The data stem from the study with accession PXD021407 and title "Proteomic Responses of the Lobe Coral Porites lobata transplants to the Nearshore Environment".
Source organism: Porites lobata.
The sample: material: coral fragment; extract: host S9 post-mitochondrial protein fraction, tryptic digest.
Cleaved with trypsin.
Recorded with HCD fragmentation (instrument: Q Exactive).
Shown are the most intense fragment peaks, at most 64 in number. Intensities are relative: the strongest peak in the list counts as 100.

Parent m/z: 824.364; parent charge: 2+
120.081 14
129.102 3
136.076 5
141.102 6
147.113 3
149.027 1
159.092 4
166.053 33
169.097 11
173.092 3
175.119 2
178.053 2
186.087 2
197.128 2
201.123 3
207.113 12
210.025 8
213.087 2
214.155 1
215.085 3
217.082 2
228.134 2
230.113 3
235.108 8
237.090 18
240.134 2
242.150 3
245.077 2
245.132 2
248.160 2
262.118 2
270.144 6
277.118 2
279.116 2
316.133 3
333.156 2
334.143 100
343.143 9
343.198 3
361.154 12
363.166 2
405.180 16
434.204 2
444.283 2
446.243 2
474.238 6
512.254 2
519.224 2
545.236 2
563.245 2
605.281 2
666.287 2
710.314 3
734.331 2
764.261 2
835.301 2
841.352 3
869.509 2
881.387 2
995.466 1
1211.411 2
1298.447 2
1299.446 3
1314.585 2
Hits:
1. MTQIMFETFNAPAM[+15.9949]: secure, 99%
Modified residues: oxidation on M14
Formula: C72H110N16O22S3
Matched intensity: 76%
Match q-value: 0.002
Protein match: Beta-actin (PLOB_00035721, A0ABN8MVN0)
Location: 120-133
Organism: Porites lobata
Neutral mass: 1646.713 Da
Order not shown by the fragments: M1-Q3, F6-E7
Peak assignments: 120.081 (imm. F) | 141.102 (int(AP-CO)) | 166.053 (y1) | 169.097 (int(AP)) | 173.092 (y2-CH4SO) | 186.087 (int(NA)) | 214.155 (int(QI-CO)) | 215.085 (b2-H2O) | 230.113 (int(TQ)) | 237.090 (y2) | 240.134 (int(APA)) | 242.150 (int(QI)) | 245.132 (int(IM)) | 262.118 (int(FN)) | 270.144 (y3-CH4SO) | 277.118 (int(FE)) | 279.116 (int(MF)) | 316.133 (y3-H2O) | 333.156 (a3) | 334.143 (y3) | 343.143 (b3-H2O) | 343.198 (int(TQI)) | 361.154 (b3) | 363.166 (int(TFN)) | 405.180 (y4) | 434.204 (int(TFNA)) | 446.243 (a4) | 474.238 (b4) | 519.224 (y5) | 605.281 (b5) | 666.287 (y6) | 734.331 (b6-H2O) | 881.387 (b7) | 1314.585 (b11)